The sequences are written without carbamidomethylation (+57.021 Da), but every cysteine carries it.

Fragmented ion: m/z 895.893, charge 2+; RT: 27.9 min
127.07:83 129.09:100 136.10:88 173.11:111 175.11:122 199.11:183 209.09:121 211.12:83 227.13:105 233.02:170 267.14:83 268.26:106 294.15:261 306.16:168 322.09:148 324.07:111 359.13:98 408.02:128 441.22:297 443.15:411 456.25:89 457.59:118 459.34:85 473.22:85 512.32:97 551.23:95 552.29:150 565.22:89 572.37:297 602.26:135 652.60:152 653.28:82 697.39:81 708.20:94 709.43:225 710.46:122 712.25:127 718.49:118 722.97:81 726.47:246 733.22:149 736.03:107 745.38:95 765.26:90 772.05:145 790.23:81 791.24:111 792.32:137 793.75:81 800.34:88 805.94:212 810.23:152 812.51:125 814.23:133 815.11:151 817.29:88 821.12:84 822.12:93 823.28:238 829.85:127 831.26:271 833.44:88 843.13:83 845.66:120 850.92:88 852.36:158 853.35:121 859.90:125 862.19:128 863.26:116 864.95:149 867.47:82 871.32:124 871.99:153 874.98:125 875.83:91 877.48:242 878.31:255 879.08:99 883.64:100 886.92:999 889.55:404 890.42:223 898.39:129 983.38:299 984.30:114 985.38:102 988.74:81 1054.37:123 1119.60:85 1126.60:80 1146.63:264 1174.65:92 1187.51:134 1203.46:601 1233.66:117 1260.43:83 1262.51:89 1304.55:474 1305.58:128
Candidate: EPLFTGYCNHEHRM [firm]
PTMs: only the fixed ones
Formula: C77H111N23O23S2
Bonds covered: 11 of 13
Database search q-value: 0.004
Taxon: Sus scrofa
Ion assignments: Imm-Y (136.10), a2 (199.11), b2-H2O (209.09), b2 (227.13), y2 (306.16), b3-H2O (322.09), y3 (443.15), a4 (459.34), y4 (572.37), y5 (709.43), y5 M+1 (710.46), y11²⁺ (726.47), y6 (823.28), prec-H2O²⁺ (886.92), y7 (983.38), y7 M+1 (984.30), y8 (1146.63), y9 (1203.46), y10 (1304.55), y10 M+1 (1305.58)

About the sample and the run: Sample organism: Sus scrofa domesticus. The sample: strain: Duroc; material: seminal plasma extracellular vesicles; method: nano-LC C18, Orbitrap Fusion Lumos, positive mode, data-dependent acquisition. Protease: trypsin. The fragmentation method was HCD. Fragments were measured at unit resolution, so match them within 0.5 m/z.